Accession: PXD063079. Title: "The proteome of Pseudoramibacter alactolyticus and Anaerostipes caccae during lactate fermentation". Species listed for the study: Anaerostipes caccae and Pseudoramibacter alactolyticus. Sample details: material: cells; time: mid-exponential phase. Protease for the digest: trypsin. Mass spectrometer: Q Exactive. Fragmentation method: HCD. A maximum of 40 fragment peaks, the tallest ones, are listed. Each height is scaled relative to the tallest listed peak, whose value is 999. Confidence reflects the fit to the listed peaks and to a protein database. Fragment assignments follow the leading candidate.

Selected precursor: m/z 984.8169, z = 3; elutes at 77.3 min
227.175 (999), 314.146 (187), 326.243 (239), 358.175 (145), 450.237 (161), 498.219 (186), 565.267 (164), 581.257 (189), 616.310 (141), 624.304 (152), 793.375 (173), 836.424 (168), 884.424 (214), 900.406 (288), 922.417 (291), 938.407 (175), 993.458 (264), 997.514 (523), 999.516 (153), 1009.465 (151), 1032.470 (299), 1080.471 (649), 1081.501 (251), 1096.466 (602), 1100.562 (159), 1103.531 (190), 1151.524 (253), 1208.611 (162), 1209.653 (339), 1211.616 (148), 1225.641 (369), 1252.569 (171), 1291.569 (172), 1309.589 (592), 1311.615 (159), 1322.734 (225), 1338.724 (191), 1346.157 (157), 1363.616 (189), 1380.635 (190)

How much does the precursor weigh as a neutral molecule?
From (m/z − 1.00728) × 3 we get 2951.429 Da.

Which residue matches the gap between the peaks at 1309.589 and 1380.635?
The gap amounts to 71.046; the matching residue is alanine (A) at residue mass 71.037.

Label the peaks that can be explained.
450.237 y4 | 565.267 y5 +D | 793.375 y7 +DI | 922.417 y8 +E | 993.458 y9 +A | 1151.524 y11 +AS | 1252.569 y12 +T | 1309.589 y13 +G | 1380.635 y14 +A | 227.175 b2 +IL | 326.243 b3 +V | 1225.641 b11 | 1338.724 b12 +I | 1291.569 y13-H2O | 1363.616 y14-NH3 | 1208.611 b11-NH3

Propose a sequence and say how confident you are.
ILVPM[Oxidation]INEGIEIYAAGTASAEDIDTAMK
Certainty: probable

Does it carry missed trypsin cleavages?
None were missed.

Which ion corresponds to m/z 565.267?
The ion observed at m/z 565.267 is y5. It represents the last 5 residues (DTAMK), charge 1+.

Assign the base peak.
The identity of the m/z 227.175 peak is b2: the first 2 residues (IL), charge 1+.